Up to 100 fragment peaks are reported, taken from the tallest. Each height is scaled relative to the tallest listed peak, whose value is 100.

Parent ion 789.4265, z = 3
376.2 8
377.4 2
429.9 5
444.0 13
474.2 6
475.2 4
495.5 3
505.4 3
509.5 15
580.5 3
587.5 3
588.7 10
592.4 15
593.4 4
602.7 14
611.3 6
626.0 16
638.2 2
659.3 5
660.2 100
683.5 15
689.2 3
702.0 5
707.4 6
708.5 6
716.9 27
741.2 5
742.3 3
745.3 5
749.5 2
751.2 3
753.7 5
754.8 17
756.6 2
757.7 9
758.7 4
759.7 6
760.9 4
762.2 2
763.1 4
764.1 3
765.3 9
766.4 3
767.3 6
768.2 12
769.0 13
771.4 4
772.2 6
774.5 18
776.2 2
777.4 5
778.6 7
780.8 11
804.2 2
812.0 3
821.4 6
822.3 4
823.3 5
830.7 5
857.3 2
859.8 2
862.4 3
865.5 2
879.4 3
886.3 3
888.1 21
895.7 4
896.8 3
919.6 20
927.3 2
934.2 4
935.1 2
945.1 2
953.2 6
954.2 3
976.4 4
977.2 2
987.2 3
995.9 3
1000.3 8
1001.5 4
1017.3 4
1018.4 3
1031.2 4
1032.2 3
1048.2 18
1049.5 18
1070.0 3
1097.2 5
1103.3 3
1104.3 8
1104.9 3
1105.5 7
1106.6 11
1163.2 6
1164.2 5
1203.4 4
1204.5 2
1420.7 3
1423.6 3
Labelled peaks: 376.2 is y1 | 377.4 is y1 M+1 | 444.0 is b4 2+ | 505.4 is y2 | 509.5 is b5 2+ | 587.5 is b1 | 592.4 is y3 | 593.4 is y3 M+1 | 602.7 is b6 2+ | 683.5 is b2-NH3 | 707.4 is y4 | 716.9 is b8 2+ | 757.7 is b3 | 758.7 is b3 M+1 | 888.1 is b11 2+ | 1049.5 is y7
Plausible peptides:
1. (tmt)-K(tmt)LGEMWNN(deam)LNDSEK(tmt) [0.65]
2. (tmt)-K(tmt)LGEMWN(deam)NLNDSEK(tmt) [0.20]
3. (tmt)-K(tmt)LGEMWNNLN(deam)DSEK(tmt) [0.10]
The doubt is over which residue is modified.
Protein's organism: Homo sapiens; Precursor neutral mass: 2365.258 Da

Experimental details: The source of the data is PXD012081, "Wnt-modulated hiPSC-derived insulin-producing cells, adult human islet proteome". The specimen is from Homo sapiens. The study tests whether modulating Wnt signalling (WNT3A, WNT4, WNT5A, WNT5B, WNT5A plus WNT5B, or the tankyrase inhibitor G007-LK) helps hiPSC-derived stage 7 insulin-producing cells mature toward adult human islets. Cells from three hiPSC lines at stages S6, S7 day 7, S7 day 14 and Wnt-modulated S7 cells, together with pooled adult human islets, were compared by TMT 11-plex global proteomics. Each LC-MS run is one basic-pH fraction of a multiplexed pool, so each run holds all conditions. Recorded for this sample: run type: fraction series; material: hiPSC-derived pancreatic endocrine cells and adult pancreatic islets (mixed in TMT pool); extract: basic pH reversed-phase peptide fraction. Proteolysis was carried out with trypsin. Precursors were fragmented using CID; instrument: Orbitrap Fusion. Fragment tolerance: 0.5 m/z.